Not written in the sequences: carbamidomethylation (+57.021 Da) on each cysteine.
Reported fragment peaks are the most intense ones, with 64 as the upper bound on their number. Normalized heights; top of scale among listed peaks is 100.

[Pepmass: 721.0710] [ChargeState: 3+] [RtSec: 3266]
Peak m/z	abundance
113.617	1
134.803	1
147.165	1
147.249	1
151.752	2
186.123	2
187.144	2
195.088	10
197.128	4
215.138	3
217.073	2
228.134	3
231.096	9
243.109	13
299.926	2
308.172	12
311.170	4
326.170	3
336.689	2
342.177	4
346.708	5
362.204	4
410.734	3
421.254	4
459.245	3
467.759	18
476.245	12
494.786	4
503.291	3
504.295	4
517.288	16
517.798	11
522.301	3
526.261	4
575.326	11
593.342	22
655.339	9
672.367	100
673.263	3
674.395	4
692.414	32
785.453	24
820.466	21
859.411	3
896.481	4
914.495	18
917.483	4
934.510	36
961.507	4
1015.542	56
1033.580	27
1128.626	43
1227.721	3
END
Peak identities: y3 = 362.20, y4 = 476.25, y6 = 672.37, y6²⁺ = 336.69, y7 = 785.45, y8 = 914.50, y9 = 1015.54, y10 = 1128.63, b2 = 195.09, b3 = 308.17, b4 = 421.25, b5 = 522.30, b6 = 593.34, b7 = 692.41, b7²⁺ = 346.71, b8 = 820.47, b8²⁺ = 410.73, b9 = 934.51, b9²⁺ = 467.76, b10 = 1033.58, b10²⁺ = 517.29, y6-NH3 = 655.34, y8-H2O = 896.48, b5-H2O = 504.30, b7-H2O = 674.40, b9-NH3 = 917.48, b9-NH3²⁺ = 459.25, int IT-CO = 187.14, int PV = 197.13, int IT = 215.14, int VQ = 228.13, int TE = 231.10, int QN = 243.11, int PVN = 311.17, int VQN = 342.18, int PVNSQ = 526.26
Leading candidate: GHLITAVQNVITELPVNSQK
Match confidence: almost certain
Elemental formula: C95H161N27O30 | Mass error: +0.4 ppm | Share of listed intensity explained: 90% | From protein: Ankyrin repeat, SAM and basic leucine zipper domain-containing protein 1 (ASZ1, Q8WWH4) | Precursor neutral mass: 2160.191 Da

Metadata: organism=Homo sapiens. For these spectra the fragmentation method was HCD.